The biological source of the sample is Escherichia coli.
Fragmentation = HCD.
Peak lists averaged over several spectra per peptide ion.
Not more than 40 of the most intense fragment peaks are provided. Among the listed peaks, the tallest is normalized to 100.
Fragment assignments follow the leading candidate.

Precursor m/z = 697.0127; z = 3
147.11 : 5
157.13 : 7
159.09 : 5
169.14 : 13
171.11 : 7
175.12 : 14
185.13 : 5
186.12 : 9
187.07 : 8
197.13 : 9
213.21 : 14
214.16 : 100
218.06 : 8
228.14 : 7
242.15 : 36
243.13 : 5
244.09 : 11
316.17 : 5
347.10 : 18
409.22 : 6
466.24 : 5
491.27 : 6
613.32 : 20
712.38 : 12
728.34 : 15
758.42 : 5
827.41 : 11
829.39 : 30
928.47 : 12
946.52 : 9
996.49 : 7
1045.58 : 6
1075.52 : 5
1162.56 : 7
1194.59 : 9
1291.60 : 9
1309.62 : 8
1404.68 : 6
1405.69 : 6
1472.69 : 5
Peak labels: y1+ +R = 175.12; y3+ +YQ = 466.24; y4+ +F = 613.32; y5+ +D = 728.34; y6+ +T = 829.39; y7+ +V = 928.47; y8+ +F = 1075.52; y9+ +S = 1162.56; y10+ +E = 1291.60; y11+ +L = 1404.68; b2+ +[+57.0215]-AI = 242.15; b9-H2O+ = 996.49; a2+ = 214.16; internal-GK = 186.12; internal-EG = 187.07; internal-IE = 243.13; y11+ isotope = 1405.69
First choice: [+57.0215]-AIEEGKLESFVTDFYQR
Assignment confidence: very likely, 95%
Modified residues: carbamidomethylation on the N-terminus
Formula: C94H141N23O31
Explained intensity: 60%
Bonds covered: 11 of 16
Order not shown by the fragments: A1-I2, E3-K6, Y15-Q16